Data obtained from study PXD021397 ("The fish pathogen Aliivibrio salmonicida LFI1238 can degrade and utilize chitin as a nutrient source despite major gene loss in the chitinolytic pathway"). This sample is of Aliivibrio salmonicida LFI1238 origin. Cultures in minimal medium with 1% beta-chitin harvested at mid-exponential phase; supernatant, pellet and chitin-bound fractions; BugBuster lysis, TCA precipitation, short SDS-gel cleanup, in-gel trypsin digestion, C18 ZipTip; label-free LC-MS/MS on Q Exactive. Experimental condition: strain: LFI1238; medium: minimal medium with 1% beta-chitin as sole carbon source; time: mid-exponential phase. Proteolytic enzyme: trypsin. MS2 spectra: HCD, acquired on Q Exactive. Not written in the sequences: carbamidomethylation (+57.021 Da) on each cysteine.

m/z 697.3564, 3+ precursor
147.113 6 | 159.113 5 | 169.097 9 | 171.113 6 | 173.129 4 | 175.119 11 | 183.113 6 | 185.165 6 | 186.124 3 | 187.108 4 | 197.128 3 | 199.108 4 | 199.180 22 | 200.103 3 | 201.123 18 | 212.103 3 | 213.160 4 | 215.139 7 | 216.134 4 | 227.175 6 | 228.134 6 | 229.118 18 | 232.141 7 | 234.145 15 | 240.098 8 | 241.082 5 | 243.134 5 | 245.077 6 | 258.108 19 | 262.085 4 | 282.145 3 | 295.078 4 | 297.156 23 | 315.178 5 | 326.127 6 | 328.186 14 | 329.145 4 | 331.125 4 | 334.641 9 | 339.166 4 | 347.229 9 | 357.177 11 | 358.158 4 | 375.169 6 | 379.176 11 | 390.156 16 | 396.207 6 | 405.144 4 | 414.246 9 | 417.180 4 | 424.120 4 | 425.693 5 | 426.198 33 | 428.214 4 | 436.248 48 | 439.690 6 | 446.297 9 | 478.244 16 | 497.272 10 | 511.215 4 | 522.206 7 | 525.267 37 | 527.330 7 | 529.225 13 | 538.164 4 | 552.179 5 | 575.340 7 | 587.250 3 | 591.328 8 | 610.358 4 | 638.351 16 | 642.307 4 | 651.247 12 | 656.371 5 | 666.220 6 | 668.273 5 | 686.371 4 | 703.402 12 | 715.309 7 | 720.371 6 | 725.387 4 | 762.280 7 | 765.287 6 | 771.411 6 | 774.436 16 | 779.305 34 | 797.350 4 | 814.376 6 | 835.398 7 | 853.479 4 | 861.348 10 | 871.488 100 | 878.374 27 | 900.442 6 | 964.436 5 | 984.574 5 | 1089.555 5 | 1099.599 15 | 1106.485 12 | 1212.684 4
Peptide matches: {"INM[Oxidation]M[Oxidation]EQVLDIPAQEVISK": "99%"}
PTMs: oxidation on M3 and oxidation on M4
Calculated monoisotopic mass: 2089.0435 Da
Mass error: +1.8 ppm
Share of listed intensity explained: 58%
Backbone bonds with an ion: 16 of 17
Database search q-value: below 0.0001
Protein match: Protein QmcA (VSAL_II0280, B6EQQ6)
Protein positions: 63-80
Species: Aliivibrio salmonicida
Residues whose order the peaks leave open: I1-N2
Peak labels:
147.113,y1
234.145,y2
347.229,y3
446.297,y4
575.340,y5
703.402,y6
774.436,y7
871.488,y8
436.248,y8^2
984.574,y9
1099.599,y10
1212.684,y11
228.134,b2
375.169,b3
522.206,b4
651.247,b5
779.305,b6
878.374,b7
1106.485,b9
216.134,y2-H2O
215.139,y4-NH3^2
686.371,y6-NH3
853.479,y8-H2O
587.250,b5-CH4SO
715.309,b6-CH4SO
762.280,b6-NH3
814.376,b7-CH4SO
861.348,b7-NH3
297.156,int PAQ
328.186,int VLD
329.145,int AQE
339.166,int EQV-H2O
357.177,int EQV
405.144,int M[Oxidation]EQ
424.120,int M[Oxidation]M[Oxidation]E
426.198,int PAQE
428.214,int AQEV
525.267,int PAQEV
538.164,int NM[Oxidation]M[Oxidation]E
552.179,int M[Oxidation]M[Oxidation]EQ
638.351,int PAQEVI